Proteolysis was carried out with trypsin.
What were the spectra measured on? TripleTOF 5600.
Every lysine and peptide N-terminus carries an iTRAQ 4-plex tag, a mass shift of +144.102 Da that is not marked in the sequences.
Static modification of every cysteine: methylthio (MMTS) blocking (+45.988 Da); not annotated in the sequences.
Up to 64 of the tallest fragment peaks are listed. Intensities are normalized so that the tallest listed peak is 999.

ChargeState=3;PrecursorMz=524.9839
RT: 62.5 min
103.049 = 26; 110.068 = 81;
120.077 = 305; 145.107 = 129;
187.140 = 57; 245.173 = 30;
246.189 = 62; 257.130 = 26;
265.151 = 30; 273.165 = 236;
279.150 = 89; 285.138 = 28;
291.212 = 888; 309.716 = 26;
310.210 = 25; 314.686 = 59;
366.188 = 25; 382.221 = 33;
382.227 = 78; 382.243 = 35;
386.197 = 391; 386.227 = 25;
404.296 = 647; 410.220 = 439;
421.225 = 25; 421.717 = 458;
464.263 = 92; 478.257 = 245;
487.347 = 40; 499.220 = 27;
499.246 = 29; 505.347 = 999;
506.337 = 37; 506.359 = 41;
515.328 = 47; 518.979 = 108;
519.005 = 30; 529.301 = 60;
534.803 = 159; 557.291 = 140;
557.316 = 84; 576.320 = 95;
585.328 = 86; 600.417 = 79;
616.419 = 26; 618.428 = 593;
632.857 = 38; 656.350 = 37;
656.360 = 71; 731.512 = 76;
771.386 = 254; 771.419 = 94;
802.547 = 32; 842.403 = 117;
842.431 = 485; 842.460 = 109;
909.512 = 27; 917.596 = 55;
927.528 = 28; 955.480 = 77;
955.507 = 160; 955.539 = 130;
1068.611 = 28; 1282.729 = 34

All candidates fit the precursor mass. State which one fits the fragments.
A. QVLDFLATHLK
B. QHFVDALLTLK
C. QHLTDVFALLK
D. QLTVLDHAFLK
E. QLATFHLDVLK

The answer is B. b and y ions matched to peaks: 5 for A, 21 for B, 6 for C, 5 for D and 7 for E.

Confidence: 0.99
Peak assignments:
cleaved tag 145.107
a1 245.173
b1 273.165
b3++ 279.150
y1 291.212
y4++ 309.716
a2 382.227
b5++ 386.197
y2 404.296
b2 410.220
b6++ 421.717
b7++ 478.257
y3 505.347
prec-H2O+++ 518.979
a3 529.301
b8++ 534.803
b3 557.291
b9-H2O++ 576.320
b9++ 585.328
y4-H2O 600.417
y4 618.428
b10-H2O++ 632.857
b4 656.360
y5 731.512
b5 771.386
y6 802.547
b6 842.431
b7 955.507
b10 1282.729